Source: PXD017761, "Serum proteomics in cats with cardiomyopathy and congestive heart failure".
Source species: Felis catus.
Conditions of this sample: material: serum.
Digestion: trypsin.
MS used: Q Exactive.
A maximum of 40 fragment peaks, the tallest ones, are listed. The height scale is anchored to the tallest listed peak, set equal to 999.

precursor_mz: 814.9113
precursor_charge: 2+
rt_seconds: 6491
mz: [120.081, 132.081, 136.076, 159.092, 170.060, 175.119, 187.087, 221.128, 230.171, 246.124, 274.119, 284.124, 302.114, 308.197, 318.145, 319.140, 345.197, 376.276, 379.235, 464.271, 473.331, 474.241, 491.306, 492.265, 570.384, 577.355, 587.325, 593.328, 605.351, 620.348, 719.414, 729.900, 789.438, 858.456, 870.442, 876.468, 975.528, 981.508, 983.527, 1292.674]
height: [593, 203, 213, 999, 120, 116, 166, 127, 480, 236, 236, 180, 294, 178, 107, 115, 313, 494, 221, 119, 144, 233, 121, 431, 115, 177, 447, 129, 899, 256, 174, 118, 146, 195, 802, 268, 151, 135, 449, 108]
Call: [TMT6plex]-DFLPSSVTFSWN (almost certain, 99%)
Mods: a TMT 6/10/11-plex tag on the N-terminus
Elemental formula: C74[13C]4H110N15[15N]O22
Calculated monoisotopic mass: 1627.8085 Da
Intensity explained: 52%
Bonds covered: 7 of 11
Protein: Ig-like domain-containing protein (A0ABI7Y275)
Protein positions: 7-18
Neutral mass: 1627.808 Da
Specificity: one end was not made by the enzyme
Peak assignments: y2 at 319.14; b1 at 345.20; b2 at 492.27; b3 at 605.35; b5 at 789.44; b6 at 876.47; b7 at 975.53; y2-NH3 at 302.11; b6-H2O at 858.46; b10-H2O at 1292.67; a2 at 464.27; a3 at 577.36; internal SW-CO at 246.12; internal SW at 274.12; immonium F at 120.08; immonium W at 159.09; tag ion at 230.17